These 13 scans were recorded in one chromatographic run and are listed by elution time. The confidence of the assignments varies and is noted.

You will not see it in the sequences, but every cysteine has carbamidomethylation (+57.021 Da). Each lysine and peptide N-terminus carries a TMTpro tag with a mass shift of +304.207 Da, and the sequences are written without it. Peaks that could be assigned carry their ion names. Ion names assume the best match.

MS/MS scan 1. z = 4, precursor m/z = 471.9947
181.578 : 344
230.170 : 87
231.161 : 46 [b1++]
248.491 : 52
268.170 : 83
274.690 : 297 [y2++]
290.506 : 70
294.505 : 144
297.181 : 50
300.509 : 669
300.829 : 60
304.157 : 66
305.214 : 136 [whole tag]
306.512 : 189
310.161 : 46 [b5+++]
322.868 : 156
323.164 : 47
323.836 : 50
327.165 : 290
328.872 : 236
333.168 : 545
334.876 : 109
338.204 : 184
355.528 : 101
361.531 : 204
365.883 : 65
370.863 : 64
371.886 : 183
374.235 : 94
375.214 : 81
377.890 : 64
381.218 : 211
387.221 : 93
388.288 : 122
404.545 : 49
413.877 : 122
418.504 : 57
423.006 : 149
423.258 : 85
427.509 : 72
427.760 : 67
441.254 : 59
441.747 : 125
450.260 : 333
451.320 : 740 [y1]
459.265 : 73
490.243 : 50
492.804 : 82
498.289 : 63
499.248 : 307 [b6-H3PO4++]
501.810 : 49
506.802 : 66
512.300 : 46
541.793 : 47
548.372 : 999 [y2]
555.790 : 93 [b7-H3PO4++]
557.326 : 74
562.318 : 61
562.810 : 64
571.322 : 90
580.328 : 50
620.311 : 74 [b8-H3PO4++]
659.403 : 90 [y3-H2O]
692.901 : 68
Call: RGSRS[Phospho]S[Phospho]IEPK
ID confidence: 0.40
Next best: RGS[Phospho]RS[Phospho]SIEPK, probability 0.30; RGS[Phospho]RSS[Phospho]IEPK, probability 0.30
The fragments leave the site open.
Protein's organism: Mus musculus | Neutral mass: 1883.950 Da

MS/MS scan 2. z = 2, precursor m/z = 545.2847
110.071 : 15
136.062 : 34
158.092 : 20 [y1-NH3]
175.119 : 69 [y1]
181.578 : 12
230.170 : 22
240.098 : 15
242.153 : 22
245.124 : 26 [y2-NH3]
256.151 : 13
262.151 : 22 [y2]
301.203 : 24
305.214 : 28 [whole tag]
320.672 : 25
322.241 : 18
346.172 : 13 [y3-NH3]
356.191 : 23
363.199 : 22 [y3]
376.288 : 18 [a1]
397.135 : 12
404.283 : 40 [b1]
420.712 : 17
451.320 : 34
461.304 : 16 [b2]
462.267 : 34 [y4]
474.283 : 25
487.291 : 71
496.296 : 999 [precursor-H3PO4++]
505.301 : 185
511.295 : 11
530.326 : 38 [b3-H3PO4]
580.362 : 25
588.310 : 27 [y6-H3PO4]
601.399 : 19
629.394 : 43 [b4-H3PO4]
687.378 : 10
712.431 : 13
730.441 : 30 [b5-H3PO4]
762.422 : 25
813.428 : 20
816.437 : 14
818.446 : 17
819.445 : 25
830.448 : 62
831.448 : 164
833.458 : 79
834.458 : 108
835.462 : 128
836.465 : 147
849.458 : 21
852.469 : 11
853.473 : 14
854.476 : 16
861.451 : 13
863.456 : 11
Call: VGS[Phospho]VTSR
ID confidence: 0.90
Modifications: phosphorylation on S3 | Matched intensity: 49% | Bonds covered: 6 of 6 | Protein's organism: Mus musculus | Neutral mass: 1088.555 Da

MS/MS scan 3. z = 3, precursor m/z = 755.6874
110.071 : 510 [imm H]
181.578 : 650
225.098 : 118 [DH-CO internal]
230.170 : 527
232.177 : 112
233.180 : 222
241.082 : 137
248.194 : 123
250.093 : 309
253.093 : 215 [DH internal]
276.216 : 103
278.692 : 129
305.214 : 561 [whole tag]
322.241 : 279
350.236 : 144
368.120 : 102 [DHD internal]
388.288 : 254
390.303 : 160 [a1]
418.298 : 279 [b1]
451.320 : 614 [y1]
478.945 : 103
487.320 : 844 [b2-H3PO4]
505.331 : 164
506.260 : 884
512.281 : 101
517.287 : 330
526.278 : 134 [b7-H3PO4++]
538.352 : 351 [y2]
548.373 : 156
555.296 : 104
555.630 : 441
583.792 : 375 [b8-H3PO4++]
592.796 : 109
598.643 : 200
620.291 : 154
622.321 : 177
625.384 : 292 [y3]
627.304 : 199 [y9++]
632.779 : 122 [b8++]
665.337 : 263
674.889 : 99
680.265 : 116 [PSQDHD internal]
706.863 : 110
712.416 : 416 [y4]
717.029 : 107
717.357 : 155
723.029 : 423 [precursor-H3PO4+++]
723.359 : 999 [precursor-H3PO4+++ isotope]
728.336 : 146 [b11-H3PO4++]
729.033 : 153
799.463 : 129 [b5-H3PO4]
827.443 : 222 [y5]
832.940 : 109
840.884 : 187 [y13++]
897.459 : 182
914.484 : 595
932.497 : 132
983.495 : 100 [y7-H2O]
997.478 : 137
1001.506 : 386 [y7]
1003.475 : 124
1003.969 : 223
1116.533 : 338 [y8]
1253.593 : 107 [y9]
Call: LS[Phospho]PSQDHDSSDSSSK
ID confidence: 0.75
Next best: LSPS[Phospho]QDHDSSDSSSK, probability 0.25
The fragments leave the site open.
Protein's organism: Mus musculus | Neutral mass: 2264.040 Da

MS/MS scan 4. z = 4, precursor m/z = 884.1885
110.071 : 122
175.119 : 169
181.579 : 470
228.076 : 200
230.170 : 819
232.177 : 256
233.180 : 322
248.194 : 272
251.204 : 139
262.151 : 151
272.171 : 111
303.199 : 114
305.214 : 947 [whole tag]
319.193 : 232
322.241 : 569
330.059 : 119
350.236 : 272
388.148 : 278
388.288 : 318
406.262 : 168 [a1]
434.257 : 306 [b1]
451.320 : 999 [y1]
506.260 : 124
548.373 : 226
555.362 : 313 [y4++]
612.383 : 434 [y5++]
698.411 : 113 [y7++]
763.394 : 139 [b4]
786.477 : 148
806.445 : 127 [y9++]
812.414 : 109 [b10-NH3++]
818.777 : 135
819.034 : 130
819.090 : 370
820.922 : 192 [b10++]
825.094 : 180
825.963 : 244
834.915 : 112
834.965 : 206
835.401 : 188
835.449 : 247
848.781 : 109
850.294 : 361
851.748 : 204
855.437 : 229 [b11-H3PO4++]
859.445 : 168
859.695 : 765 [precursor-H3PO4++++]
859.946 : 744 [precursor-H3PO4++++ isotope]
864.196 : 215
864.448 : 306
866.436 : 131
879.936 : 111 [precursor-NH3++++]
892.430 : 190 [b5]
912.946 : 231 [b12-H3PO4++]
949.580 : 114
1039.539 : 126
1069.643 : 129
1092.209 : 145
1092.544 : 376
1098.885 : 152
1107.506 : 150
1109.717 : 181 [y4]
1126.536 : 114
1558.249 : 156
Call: ENQSEGKGSDS[Phospho]DSEGDNPEKK
ID confidence: 0.80
Next best: ENQSEGKGS[Phospho]DSDSEGDNPEKK, probability 0.15
The fragments leave the site open.
Protein's organism: Mus musculus | Neutral mass: 3532.725 Da

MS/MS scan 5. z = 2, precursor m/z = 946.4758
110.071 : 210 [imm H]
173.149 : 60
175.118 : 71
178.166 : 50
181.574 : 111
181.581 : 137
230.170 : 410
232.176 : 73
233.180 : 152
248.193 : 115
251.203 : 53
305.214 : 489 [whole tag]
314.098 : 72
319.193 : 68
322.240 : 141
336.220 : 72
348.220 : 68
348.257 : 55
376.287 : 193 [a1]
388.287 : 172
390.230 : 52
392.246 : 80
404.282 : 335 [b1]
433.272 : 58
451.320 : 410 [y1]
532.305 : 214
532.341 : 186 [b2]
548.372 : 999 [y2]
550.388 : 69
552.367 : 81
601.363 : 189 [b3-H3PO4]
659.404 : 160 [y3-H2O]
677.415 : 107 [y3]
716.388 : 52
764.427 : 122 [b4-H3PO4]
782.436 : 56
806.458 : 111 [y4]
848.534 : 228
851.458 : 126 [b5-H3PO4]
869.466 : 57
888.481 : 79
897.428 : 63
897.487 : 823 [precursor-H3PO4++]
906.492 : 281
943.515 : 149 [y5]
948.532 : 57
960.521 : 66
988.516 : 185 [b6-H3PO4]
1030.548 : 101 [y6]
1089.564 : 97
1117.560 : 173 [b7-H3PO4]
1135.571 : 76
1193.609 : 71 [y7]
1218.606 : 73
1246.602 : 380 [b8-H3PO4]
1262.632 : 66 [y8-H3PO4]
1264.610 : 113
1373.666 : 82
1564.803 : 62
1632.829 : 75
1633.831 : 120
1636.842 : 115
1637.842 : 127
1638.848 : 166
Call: VQS[Phospho]YSHEEPK
ID confidence: 0.98
Modifications: phosphorylation on S3 | Matched intensity: 55% | Bonds covered: 9 of 9 | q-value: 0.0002 | Protein's organism: Mus musculus | Neutral mass: 1890.937 Da

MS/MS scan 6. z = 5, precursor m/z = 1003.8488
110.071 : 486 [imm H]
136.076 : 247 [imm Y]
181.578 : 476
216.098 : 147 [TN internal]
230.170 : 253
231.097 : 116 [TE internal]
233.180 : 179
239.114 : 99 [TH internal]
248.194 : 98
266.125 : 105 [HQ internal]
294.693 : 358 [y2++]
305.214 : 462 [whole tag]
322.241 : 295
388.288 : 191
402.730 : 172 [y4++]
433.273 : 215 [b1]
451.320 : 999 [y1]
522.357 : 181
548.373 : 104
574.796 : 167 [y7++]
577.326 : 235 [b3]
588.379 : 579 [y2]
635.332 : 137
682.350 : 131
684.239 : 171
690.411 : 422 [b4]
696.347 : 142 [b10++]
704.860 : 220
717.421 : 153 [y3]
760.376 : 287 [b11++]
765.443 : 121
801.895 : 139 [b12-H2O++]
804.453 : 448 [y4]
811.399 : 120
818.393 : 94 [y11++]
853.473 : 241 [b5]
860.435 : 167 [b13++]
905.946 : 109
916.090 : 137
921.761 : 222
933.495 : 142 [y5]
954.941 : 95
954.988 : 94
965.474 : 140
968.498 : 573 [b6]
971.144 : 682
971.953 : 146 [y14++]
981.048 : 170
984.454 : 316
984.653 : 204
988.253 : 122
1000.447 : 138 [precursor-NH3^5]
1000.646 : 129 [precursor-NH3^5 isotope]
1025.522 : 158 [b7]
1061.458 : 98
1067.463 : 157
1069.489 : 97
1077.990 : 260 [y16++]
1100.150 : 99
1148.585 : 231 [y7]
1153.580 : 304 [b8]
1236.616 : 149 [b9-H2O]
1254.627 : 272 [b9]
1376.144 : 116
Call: QSGLYDGQTHQTVTNCAQDRES[Phospho]PDGSYTEEQSQESEHK
ID confidence: 0.80
Next best: QSGLYDGQTHQT[Phospho]VTNCAQDRESPDGSYTEEQSQESEHK, probability 0.10; QSGLYDGQTHQTVT[Phospho]NCAQDRESPDGSYTEEQSQESEHK, probability 0.05
The fragments leave the site open.
Protein's organism: Mus musculus | Neutral mass: 5014.208 Da

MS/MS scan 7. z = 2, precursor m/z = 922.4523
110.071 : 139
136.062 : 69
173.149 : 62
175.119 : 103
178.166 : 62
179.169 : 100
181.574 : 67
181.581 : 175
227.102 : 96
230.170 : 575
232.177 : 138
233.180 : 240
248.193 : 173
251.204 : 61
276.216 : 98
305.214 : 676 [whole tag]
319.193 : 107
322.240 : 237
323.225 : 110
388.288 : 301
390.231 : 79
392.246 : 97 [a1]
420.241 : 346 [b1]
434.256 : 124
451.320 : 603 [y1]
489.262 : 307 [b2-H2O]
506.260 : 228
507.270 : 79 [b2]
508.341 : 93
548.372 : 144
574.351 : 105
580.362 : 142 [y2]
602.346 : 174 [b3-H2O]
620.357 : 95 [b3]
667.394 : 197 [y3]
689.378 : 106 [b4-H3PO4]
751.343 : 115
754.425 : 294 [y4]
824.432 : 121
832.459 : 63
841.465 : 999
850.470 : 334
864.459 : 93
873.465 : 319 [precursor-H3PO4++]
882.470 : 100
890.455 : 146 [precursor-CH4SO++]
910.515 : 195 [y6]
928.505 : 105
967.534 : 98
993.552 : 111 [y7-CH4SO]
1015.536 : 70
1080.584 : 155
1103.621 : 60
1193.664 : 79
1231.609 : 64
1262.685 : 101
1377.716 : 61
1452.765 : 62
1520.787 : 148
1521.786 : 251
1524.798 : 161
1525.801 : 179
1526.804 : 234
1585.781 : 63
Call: DSLS[Phospho]M[Oxidation]GVSSEK
ID confidence: 0.95
Modifications: phosphorylation on S4 and oxidation on M5 | Matched intensity: 34% | Bonds covered: 8 of 10 | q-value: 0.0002 | Protein's organism: Mus musculus | Neutral mass: 1842.890 Da

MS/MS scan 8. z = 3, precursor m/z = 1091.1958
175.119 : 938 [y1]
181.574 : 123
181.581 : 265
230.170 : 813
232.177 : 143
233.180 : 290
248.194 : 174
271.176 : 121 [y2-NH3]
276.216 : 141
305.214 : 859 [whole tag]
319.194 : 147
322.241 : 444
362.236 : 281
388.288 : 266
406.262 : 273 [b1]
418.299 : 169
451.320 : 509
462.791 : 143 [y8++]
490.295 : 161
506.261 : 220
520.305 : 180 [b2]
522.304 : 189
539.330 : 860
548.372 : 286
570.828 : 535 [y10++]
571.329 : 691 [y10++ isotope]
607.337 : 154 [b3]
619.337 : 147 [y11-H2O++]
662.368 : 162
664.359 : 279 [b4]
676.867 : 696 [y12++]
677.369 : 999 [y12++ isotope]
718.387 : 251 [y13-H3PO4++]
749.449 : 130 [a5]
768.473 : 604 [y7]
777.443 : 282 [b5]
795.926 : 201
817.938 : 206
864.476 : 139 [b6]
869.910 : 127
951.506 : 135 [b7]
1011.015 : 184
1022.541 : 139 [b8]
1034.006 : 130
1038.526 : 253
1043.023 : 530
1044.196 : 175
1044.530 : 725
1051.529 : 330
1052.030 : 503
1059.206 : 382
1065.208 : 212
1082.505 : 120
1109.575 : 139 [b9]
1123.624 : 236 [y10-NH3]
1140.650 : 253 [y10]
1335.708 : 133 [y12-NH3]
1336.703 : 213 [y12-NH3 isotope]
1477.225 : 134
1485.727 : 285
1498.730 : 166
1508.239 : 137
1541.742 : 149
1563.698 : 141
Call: TNSGISSASGGSTEPTT[Phospho]PDSERPAQALLR
ID confidence: 0.90
Modifications: phosphorylation on T17 | Matched intensity: 45% | Bonds covered: 14 of 28 | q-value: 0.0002 | Protein's organism: Mus musculus | Neutral mass: 3270.566 Da

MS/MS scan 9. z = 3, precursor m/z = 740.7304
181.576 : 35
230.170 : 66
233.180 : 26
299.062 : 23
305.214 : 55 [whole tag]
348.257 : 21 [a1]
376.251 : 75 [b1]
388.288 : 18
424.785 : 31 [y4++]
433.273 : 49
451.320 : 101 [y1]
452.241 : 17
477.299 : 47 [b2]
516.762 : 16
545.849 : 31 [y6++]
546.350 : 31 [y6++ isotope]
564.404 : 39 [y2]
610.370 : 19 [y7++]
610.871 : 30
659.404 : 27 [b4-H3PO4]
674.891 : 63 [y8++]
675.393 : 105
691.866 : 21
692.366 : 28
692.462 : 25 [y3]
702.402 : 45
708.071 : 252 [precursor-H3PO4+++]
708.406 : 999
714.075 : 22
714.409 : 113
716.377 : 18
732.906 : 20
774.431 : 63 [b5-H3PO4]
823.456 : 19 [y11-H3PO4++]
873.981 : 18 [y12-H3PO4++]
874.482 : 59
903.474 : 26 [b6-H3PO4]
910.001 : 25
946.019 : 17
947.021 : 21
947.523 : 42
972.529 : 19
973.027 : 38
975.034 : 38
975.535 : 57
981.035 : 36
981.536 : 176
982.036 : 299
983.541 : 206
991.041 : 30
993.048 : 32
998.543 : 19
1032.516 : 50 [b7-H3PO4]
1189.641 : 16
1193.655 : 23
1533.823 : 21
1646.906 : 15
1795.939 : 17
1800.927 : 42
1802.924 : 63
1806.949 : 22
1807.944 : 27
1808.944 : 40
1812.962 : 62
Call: ATIS[Phospho]DEEIERQLK
ID confidence: 0.99
Modifications: phosphorylation on S4 | Matched intensity: 24% | Bonds covered: 9 of 12 | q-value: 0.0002 | Protein's organism: Mus musculus | Neutral mass: 2219.169 Da

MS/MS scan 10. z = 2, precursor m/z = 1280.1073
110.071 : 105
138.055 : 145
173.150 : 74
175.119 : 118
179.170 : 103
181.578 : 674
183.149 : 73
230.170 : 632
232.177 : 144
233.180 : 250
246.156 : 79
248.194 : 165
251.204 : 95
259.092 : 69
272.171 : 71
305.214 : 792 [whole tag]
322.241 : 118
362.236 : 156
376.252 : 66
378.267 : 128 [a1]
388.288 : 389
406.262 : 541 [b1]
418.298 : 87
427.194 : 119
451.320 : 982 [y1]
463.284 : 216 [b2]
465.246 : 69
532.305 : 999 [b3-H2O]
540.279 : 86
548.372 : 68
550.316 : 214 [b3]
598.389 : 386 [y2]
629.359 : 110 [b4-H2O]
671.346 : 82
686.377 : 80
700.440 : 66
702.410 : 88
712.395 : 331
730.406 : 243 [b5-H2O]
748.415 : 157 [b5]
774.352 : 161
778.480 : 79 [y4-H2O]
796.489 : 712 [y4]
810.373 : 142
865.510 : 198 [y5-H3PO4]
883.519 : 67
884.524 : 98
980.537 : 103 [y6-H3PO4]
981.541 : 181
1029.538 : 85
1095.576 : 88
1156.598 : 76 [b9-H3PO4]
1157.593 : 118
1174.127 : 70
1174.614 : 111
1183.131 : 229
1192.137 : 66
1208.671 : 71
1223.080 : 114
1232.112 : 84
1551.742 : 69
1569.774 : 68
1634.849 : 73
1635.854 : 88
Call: TGSPTPS[Phospho]NQLNDS[Phospho]PTFK
ID confidence: 0.80
Next best: TGSPT[Phospho]PSNQLNDS[Phospho]PTFK, probability 0.10; TGS[Phospho]PTPSNQLNDS[Phospho]PTFK, probability 0.05
The fragments leave the site open.
Protein's organism: Mus musculus | Neutral mass: 2558.200 Da

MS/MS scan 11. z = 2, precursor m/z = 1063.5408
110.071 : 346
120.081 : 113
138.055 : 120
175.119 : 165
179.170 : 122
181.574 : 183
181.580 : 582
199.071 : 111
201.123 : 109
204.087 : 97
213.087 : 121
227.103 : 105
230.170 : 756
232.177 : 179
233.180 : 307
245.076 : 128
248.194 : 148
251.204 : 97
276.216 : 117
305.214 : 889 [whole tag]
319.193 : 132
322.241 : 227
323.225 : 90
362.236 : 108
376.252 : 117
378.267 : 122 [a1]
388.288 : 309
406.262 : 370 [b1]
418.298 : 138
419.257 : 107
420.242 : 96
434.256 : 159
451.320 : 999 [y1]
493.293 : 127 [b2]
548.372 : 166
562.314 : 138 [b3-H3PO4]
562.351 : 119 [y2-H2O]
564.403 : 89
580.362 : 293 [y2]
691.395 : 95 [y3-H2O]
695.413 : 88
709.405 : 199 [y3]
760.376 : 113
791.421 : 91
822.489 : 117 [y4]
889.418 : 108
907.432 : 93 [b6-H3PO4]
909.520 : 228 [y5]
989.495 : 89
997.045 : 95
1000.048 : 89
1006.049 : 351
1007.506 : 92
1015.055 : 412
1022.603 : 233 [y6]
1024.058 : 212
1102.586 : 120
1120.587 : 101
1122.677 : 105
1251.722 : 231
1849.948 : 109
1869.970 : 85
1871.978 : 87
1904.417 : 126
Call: TSS[Phospho]TDEVLSLEEK
ID confidence: 0.80
Next best: TSST[Phospho]DEVLSLEEK, probability 0.20
The fragments leave the site open.
Protein's organism: Mus musculus | Neutral mass: 2125.067 Da

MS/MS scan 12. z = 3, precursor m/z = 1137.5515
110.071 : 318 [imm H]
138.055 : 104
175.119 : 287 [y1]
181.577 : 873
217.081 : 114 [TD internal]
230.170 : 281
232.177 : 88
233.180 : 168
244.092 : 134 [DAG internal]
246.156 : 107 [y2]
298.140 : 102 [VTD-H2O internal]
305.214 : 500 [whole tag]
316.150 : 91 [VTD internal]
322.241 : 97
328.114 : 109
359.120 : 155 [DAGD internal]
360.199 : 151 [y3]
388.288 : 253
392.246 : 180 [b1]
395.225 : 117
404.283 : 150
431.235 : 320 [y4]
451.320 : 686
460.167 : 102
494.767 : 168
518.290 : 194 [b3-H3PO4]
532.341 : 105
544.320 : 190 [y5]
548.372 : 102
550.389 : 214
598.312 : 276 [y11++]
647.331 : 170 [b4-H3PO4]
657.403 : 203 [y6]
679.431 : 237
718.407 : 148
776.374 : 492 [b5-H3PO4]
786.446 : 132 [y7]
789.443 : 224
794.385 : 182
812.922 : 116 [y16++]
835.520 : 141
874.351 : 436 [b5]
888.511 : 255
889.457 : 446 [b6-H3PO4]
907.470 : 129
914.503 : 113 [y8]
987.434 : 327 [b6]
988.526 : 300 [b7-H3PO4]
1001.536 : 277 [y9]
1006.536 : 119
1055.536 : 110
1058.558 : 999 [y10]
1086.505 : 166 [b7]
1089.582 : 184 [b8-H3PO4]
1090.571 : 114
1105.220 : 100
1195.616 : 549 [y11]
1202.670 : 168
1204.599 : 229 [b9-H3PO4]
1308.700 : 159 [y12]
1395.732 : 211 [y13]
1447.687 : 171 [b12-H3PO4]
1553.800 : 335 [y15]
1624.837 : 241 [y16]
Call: SGS[Phospho]EEIVTDAGDLQAGTSLHGSQELLANAR
ID confidence: 0.95
Modifications: phosphorylation on S3 | Matched intensity: 63% | Bonds covered: 19 of 29 | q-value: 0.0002 | Neutral mass: 3409.633 Da

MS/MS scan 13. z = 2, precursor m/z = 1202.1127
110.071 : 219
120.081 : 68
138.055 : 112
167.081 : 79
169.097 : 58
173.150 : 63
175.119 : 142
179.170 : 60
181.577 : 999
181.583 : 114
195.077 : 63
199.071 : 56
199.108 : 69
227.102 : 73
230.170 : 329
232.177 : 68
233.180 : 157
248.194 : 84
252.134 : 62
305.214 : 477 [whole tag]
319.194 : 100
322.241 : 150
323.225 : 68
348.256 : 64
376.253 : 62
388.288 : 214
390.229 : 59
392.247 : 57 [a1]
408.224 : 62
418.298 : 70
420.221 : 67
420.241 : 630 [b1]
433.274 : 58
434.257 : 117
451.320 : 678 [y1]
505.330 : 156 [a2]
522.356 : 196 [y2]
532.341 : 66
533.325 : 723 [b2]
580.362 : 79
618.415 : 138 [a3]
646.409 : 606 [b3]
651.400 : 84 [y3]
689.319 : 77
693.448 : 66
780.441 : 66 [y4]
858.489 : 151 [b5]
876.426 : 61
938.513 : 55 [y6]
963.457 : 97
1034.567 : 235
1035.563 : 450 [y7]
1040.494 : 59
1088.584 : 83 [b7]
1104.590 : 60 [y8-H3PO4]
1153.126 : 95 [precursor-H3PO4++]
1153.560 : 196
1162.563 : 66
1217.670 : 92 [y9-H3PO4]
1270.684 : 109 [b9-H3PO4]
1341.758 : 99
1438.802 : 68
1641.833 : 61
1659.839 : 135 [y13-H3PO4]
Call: DLLPDTELS[Phospho]PGTEEAK
ID confidence: 0.99
Modifications: phosphorylation on S9 | Matched intensity: 49% | Bonds covered: 11 of 15 | Protein's organism: Mus musculus | Neutral mass: 2402.211 Da

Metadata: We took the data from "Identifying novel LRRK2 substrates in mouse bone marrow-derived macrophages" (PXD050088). The biological material was derived from Mus musculus. The enzyme used for digestion was trypsin. Precursors were fragmented using HCD; instrument: Orbitrap Eclipse.